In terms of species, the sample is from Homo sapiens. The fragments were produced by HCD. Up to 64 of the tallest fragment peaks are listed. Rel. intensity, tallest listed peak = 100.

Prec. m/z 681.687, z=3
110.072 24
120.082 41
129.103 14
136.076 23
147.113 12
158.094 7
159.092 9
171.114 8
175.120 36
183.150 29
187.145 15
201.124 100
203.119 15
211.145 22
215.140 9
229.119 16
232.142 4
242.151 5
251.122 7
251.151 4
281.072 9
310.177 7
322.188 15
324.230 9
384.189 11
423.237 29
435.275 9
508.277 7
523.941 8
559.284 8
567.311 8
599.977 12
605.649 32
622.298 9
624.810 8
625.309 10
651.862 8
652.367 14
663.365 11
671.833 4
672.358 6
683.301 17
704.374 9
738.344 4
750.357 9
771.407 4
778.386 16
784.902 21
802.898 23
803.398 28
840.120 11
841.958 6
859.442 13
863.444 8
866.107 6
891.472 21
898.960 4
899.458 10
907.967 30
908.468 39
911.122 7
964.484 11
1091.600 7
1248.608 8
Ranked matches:
1) DIPLLQDHFTLQHTHIN[Deamidated]: 0.99
Modifications: deamidation on N17
Chemical formula: C92H139N25O28
Theoretical neutral mass: 2042.0221 Da
Source protein: Disintegrin and metalloproteinase domain-containing protein 21 (ADAM21, Q9UKJ8)
Position in protein: 570-586
Protein's organism: Homo sapiens
Ions assigned:
110.072 24 immonium H
120.082 41 immonium F
129.103 14 n/a
136.076 23 n/a
147.113 12 n/a
158.094 7 n/a
159.092 9 n/a
171.114 8 n/a
175.120 36 n/a
183.150 29 n/a
187.145 15 n/a
201.124 100 a2+
203.119 15 n/a
211.145 22 n/a
215.140 9 n/a
229.119 16 b2+
232.142 4 n/a
242.151 5 n/a
251.122 7 n/a
251.151 4 n/a
281.072 9 n/a
310.177 7 n/a
322.188 15 n/a
324.230 9 int(IPL)
384.189 11 y3+
423.237 29 n/a
435.275 9 n/a
508.277 7 n/a
523.941 8 n/a
559.284 8 n/a
567.311 8 n/a
599.977 12 n/a
605.649 32 y15+++
622.298 9 y5+
624.810 8 y10++
625.309 10 y10++ 13C
651.862 8 n/a
652.367 14 n/a
663.365 11 n/a
671.833 4 n/a
672.358 6 n/a
683.301 17 n/a
704.374 9 int(PLLQDH)
738.344 4 n/a
750.357 9 y6+
771.407 4 n/a
778.386 16 n/a
784.902 21 n/a
802.898 23 y13++
803.398 28 y13++ 13C
840.120 11 n/a
841.958 6 n/a
859.442 13 y14++
863.444 8 y7+
866.107 6 n/a
891.472 21 n/a
898.960 4 b15++
899.458 10 y15-NH3++
907.967 30 y15++
908.468 39 y15++ 13C
911.122 7 n/a
964.484 11 y8+
1091.600 7 n/a
1248.608 8 y10+